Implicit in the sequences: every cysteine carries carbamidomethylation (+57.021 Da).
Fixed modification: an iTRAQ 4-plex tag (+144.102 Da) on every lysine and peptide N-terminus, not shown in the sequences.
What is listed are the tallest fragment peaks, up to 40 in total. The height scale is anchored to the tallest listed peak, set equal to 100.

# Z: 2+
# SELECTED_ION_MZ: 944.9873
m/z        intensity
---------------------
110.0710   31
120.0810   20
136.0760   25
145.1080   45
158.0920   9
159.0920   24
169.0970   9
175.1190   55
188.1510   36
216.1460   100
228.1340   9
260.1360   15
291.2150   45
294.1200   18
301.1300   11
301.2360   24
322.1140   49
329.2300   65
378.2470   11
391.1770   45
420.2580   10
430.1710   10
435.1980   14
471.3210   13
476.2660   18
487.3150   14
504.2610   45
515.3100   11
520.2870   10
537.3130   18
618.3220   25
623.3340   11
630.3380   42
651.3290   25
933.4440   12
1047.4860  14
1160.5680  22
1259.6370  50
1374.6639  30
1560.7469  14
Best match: AIWN(deam)VINWENVTER 99%
Calculated monoisotopic mass: 1887.9601 Da; Intensity explained: 59%; Bond coverage: 9 of 13; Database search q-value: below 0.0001; Protein match: Superoxide dismutase [Mn], mitochondrial (Sod2, P09671); Protein positions: 203-216; Organism: Mus musculus; Observed mass: 1887.960 Da
Annotated peaks:
145.1080  intact tag
158.0920  y1-NH3
159.0920  immonium W
175.1190  y1
188.1510  a1
216.1460  b1
228.1340  int. IN
301.1300  int. NW
301.2360  a2
329.2300  b2
430.1710  int. NWE
487.3150  a3
515.3100  b3
618.3220  y5
630.3380  b4
933.4440  y7
1047.4860  y8
1160.5680  y9
1259.6370  y10
1374.6639  y11
1560.7469  y12

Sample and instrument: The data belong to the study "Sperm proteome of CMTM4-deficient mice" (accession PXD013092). The material is from Mus musculus. The proteins had been digested by trypsin. Note that the instrument was Q Exactive.